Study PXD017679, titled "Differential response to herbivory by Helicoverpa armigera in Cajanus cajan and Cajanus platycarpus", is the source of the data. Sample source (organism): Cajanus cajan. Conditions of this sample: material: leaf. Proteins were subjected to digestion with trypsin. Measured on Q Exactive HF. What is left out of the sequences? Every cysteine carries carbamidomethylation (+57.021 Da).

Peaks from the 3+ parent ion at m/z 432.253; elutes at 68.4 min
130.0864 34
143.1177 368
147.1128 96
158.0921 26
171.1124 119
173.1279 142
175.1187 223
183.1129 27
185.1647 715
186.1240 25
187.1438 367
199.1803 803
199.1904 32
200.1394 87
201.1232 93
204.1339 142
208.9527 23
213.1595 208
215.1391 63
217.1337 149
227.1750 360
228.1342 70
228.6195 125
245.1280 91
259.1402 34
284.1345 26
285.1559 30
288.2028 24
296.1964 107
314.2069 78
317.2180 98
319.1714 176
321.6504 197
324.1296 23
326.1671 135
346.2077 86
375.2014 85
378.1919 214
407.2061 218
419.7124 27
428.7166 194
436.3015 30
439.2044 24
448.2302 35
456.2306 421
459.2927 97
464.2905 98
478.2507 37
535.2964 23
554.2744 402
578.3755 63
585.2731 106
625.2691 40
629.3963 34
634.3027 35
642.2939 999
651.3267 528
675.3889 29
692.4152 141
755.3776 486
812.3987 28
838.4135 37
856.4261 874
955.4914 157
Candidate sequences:
- LLLVTLGEHGSR (high)
Molecular formula: C57H99N17O17
Intensity explained: 72%
Cleavages seen: 9 of 11
Observed mass: 1293.737 Da
Matched peaks:
y1 175.1187
y3 319.1714
y4 456.2306
y4^2 228.6195
y5 585.2731
y6 642.2939
y6^2 321.6504
y7 755.3776
y7^2 378.1919
y8 856.4261
y8^2 428.7166
y9 955.4914
y9^2 478.2507
b2 227.1750
y1-NH3 158.0921
y4-NH3 439.2044
y5-H2O^2 284.1345
y6-NH3 625.2691
y8-H2O 838.4135
y8-H2O^2 419.7124
a2 199.1803
internal-LG-CO 143.1177
internal-LG 171.1124
internal-VT-CO 173.1279
internal-VT-H2O 183.1129
internal-LV-CO 185.1647
internal-TL-CO 187.1438
internal-VT 201.1232
internal-LV 213.1595
internal-TL 215.1391
internal-LVT-H2O 296.1964
internal-LVT 314.2069
internal-GEH 324.1296